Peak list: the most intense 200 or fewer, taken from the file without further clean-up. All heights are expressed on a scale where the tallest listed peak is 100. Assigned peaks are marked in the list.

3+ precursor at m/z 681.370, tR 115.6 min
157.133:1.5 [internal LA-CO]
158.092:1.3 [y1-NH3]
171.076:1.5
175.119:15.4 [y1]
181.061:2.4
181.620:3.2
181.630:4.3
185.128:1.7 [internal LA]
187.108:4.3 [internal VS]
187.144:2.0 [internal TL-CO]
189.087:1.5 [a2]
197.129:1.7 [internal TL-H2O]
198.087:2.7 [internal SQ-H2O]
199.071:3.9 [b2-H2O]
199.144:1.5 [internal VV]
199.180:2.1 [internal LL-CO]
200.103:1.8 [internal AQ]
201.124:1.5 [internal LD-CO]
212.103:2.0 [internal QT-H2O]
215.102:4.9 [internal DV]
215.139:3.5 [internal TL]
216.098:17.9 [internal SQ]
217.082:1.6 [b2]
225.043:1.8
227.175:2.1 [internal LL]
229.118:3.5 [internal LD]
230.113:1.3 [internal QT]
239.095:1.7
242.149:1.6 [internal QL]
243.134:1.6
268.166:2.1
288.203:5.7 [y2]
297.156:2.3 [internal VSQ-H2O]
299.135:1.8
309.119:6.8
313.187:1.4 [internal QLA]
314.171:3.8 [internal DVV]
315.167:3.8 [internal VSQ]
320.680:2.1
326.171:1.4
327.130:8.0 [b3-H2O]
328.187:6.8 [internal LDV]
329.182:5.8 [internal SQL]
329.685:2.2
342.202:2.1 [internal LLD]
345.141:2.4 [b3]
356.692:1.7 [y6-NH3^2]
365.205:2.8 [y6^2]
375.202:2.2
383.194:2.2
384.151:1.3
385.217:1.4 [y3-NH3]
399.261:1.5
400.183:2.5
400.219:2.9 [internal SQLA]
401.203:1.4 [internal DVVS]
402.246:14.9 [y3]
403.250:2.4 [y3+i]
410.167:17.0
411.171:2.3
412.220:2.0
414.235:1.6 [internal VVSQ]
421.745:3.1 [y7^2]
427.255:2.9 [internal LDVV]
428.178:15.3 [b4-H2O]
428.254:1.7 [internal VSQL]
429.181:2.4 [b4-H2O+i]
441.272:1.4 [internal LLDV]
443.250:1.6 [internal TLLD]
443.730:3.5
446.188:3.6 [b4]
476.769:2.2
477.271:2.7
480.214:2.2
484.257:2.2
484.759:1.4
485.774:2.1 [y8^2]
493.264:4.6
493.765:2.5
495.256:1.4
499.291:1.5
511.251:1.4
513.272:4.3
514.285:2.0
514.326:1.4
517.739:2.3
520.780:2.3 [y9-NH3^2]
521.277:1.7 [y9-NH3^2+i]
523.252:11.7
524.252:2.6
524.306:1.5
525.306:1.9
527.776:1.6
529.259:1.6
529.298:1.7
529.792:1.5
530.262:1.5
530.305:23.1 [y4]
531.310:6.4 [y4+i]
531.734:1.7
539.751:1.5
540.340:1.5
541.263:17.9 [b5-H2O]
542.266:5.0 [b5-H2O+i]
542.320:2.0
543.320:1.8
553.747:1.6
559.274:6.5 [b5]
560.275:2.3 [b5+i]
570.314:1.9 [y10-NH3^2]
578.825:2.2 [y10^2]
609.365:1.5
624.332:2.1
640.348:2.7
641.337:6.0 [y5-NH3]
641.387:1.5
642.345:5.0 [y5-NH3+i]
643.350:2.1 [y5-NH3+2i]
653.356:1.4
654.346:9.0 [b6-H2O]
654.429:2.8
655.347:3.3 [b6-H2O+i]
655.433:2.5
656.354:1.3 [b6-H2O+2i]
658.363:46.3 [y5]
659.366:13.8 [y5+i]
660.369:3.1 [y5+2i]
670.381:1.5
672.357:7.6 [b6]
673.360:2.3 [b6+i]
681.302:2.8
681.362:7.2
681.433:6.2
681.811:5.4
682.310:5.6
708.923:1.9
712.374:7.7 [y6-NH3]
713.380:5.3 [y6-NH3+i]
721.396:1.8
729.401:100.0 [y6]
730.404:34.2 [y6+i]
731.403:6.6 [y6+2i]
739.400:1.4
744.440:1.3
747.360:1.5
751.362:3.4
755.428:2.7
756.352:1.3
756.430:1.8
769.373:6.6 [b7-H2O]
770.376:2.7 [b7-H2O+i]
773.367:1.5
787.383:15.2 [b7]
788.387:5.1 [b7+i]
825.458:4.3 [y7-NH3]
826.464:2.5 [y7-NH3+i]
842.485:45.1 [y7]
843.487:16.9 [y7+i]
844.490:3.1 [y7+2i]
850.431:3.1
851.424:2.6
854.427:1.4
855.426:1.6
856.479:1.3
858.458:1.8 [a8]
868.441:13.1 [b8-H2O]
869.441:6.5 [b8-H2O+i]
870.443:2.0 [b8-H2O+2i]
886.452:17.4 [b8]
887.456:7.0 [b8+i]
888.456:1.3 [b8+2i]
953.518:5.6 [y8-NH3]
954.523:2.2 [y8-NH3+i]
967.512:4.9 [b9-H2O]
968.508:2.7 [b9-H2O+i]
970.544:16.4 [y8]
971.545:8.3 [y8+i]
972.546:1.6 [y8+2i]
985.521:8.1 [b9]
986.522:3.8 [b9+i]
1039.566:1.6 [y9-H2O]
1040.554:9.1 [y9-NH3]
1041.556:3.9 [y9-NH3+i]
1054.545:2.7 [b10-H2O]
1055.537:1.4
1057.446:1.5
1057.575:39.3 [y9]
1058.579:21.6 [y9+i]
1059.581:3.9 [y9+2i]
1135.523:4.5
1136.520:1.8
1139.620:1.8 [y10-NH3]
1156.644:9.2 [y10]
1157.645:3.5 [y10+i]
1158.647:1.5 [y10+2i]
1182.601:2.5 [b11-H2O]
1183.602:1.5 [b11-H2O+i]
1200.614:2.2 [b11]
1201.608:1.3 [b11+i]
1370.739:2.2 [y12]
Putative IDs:
* ESQTLLDVVSQLAQQNLR (confidence 99%)
Chemical formula: C86H148N26O31 | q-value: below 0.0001 | Observed mass: 2041.088 Da | Stretches of unproven order: E1-S2

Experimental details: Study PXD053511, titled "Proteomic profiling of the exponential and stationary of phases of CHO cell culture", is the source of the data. The sample was prepared from Cricetulus griseus. Sample conditions: strain: CHO-K1GS (non-antibody producing); material: cell pellet; medium: CD FortiCHO with 4 mM L-glutamine; treatment: cycloheximide before harvest; dose: 100 µg/ml for 5 min; time: 96 h (exponential phase). Digested with trypsin. Mass spectrometer: Orbitrap Eclipse. Fragmentation method: HCD.